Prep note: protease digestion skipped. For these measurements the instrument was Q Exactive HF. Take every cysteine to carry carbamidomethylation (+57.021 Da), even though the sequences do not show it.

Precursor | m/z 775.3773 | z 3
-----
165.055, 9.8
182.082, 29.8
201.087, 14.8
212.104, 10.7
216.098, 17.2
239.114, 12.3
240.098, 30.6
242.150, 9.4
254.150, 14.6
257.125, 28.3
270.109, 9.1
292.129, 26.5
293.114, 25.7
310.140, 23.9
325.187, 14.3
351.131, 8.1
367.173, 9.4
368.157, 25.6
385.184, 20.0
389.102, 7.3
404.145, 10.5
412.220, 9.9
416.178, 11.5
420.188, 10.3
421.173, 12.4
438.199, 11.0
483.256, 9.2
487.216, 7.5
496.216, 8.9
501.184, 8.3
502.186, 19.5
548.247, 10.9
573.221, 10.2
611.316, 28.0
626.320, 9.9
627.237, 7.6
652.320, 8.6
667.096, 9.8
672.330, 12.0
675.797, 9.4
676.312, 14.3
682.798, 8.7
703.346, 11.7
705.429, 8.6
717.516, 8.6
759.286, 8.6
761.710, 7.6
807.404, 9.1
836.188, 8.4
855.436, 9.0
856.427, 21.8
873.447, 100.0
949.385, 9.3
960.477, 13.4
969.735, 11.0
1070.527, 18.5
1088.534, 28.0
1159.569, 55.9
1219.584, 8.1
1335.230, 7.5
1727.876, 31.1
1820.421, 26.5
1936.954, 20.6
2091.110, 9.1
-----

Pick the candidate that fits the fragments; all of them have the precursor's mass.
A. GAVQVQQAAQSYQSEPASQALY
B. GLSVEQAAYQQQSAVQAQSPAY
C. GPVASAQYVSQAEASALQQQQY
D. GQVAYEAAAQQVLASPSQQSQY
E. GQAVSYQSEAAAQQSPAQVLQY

Answer: C (GPVASAQYVSQAEASALQQQQY). The counts of b and y ions that match are 2 for A, 1 for B, 13 for C, 2 for D and 3 for E.

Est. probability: 99%
Ion assignments: 182.082: y1; 310.140: y2; 438.199: y3; 807.404: y6; 254.150: b3; 325.187: b4; 412.220: b5; 483.256: b6; 611.316: b7; 873.447: b9; 960.477: b10; 1088.534: b11; 1159.569: b12; 292.129: y2-H2O; 293.114: y2-NH3; 420.188: y3-H2O; 421.173: y3-NH3; 548.247: y4-H2O; 855.436: b9-H2O; 856.427: b9-NH3; 1070.527: b11-H2O; 201.087: int(AE); 216.098: int(SQ); 242.150: int(LQ); 257.125: int(QQ); 385.184: int(QQQ); 416.178: int(SQAE)